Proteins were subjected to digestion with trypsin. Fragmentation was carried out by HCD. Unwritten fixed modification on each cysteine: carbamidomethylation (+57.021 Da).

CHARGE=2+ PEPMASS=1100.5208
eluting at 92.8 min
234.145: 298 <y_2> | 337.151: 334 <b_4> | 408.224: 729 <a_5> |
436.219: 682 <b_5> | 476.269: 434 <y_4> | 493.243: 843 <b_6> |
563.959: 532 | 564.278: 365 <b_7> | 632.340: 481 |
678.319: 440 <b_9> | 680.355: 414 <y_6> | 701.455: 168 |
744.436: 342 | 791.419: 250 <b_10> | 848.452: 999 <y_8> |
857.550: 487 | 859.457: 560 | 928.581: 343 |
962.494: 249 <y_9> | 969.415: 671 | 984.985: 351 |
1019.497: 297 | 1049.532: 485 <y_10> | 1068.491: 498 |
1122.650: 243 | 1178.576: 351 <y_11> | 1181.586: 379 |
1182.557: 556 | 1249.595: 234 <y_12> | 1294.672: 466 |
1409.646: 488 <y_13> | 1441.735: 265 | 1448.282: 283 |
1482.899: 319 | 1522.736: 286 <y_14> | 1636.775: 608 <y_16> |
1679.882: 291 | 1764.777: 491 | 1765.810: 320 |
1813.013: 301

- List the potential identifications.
  (-17.03)-QPAGVGAGGLCAESNPAGFLESK
Confidence: almost certain, 99%

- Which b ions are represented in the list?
  b4, b5, b6, b7, b9 and b10.